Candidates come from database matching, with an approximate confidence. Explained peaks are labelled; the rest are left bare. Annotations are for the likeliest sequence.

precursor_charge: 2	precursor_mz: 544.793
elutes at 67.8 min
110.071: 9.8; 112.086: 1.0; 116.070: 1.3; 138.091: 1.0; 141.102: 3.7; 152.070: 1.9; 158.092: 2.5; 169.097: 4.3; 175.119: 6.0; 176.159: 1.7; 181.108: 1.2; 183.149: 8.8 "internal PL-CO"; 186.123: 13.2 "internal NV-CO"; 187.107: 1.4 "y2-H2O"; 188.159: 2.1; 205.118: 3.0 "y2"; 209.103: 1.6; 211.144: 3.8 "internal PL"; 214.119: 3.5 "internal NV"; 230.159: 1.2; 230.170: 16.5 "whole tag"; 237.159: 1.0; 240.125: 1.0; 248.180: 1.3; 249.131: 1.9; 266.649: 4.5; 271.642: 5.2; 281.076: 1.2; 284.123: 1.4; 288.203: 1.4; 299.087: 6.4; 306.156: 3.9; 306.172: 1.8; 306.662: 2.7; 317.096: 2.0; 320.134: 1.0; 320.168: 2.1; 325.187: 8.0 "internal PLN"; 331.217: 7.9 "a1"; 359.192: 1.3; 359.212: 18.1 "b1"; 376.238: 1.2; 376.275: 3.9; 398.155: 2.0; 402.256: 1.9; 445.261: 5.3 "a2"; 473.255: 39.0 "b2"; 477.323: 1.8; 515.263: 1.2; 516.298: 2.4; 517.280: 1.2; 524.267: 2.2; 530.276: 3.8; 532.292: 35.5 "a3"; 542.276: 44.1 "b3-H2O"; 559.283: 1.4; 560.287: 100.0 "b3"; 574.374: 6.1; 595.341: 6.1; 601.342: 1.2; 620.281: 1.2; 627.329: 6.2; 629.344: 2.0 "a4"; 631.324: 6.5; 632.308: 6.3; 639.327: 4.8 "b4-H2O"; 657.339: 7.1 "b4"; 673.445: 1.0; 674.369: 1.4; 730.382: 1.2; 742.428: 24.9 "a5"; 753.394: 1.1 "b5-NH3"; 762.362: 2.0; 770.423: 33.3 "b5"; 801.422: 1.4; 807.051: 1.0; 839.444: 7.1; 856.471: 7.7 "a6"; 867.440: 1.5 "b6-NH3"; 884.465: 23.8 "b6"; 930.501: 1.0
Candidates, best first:
1) (tmt)-ENSPLNVS: 99%
Molecular formula: C43[13C]4H78N11[15N]O17
Monoisotopic mass: 1087.5712 Da
Intensity explained: 73%
Source protein: Tissue factor (F3, P13726)
Protein's organism: Homo sapiens
Residues the ladder does not order: V7-S8

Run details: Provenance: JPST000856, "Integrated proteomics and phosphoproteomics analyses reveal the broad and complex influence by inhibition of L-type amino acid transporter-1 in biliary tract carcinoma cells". Organism of origin: Homo sapiens. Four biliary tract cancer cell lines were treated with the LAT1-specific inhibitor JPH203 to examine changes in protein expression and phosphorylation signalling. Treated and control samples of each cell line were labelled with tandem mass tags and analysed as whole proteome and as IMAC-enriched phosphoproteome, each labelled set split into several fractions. Recorded for this sample: strain: KKU-213; material: biliary tract cancer cells; extract: whole proteome. The sample was digested using trypsin. Note that the instrument was Q Exactive.